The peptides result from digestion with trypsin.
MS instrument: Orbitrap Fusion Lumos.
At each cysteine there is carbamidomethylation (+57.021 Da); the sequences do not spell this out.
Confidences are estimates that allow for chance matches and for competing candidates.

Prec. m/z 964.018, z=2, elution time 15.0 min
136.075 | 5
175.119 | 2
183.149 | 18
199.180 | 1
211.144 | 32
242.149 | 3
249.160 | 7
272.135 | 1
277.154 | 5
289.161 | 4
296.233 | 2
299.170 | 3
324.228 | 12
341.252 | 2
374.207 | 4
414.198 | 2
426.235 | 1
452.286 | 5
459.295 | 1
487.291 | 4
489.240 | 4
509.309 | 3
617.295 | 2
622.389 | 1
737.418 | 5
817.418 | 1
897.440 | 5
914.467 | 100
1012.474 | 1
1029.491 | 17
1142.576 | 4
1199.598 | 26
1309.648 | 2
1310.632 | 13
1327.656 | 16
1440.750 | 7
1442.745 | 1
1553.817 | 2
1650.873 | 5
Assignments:
| m/z | ion |
|---|---|
| 175.119 | y1 +R |
| 289.161 | y2 +N |
| 489.240 | y4 +AE |
| 617.295 | y5 +Q |
| 817.418 | y7 +SL |
| 914.467 | y8 +P |
| 1029.491 | y9 +D |
| 1142.576 | y10 +I |
| 1199.598 | y11 +G |
| 1327.656 | y12 +Q |
| 1440.750 | y13 +I |
| 1553.817 | y14 +L |
| 1650.873 | y15 +P |
| 277.154 | b2 +YI |
| 374.207 | b3 +P |
| 487.291 | b4 +L |
| 272.135 | y2-NH3 |
| 897.440 | y8-NH3 |
| 1012.474 | y9-NH3 |
| 1309.648 | y12-H2O |
| 1310.632 | y12-NH3 |
| 249.160 | a2 |
| 459.295 | a4 |
| 183.149 | int IP-CO |
| 211.144 | int IP |
| 242.149 | int IQ |
| 299.170 | int IQG |
| 324.228 | int IPL |
| 414.198 | int QGID |
| 426.235 | int PSLQ |
| 452.286 | int PLIQ |
| 509.309 | int PLIQG |
| 622.389 | int PLIQGI |
| 136.075 | imm(Y) |
Ranking: {"YIPLIQGIDPSLQAENR": "high"}
Modifications: none; Molecular formula: C86H139N23O27; Intensity explained: 97%; Bonds covered: 13 of 16; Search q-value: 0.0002; Observed mass: 1926.021 Da